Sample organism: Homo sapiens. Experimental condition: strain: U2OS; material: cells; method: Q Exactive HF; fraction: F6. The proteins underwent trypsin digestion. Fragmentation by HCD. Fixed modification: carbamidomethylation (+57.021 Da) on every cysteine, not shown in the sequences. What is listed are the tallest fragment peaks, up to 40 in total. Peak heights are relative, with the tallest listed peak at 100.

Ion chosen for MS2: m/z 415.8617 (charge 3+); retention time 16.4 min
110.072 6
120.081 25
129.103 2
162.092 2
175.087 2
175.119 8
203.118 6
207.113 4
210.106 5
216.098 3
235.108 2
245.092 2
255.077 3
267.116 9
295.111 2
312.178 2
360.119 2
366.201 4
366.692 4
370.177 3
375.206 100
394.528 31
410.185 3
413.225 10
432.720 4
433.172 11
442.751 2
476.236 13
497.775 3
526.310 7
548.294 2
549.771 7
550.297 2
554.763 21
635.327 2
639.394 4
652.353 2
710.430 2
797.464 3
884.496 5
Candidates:
* M[+15.9949]FSDPSSFRR	confident, 99%
Calculated monoisotopic mass: 1244.5608 Da | Matched intensity: 69% | Measured neutral mass: 1244.563 Da
What each peak is:
110.072 6 ?
120.081 25 immonium F
129.103 2 ?
162.092 2 ?
175.087 2 ?
175.119 8 y1
203.118 6 ?
207.113 4 ?
210.106 5 ?
216.098 3 ?
235.108 2 ?
245.092 2 ?
255.077 3 ?
267.116 9 a2
295.111 2 b2
312.178 2 ?
360.119 2 ?
366.201 4 y6-H2O 2+
366.692 4 y6-NH3 2+
370.177 3 ?
375.206 100 y6 2+
394.528 31 precursor-CH4SO 3+
410.185 3 precursor-NH3 3+
413.225 10 ?
432.720 4 y7 2+
433.172 11 b4-CH4SO
442.751 2 ?
476.236 13 y8 2+
497.775 3 ?
526.310 7 ?
548.294 2 y4-NH3
549.771 7 y9 2+
550.297 2 ?
554.763 21 ?
635.327 2 y5-NH3
639.394 4 ?
652.353 2 y5
710.430 2 ?
797.464 3 ?
884.496 5 ?
Probably mixed in: FSQSSALITHR, charge 3, m/z 416.22; its peaks: b2 235.108, y2 312.178, y3 413.225, y4 526.310, y5 639.394, y6 710.430, y7 797.464, y8 884.496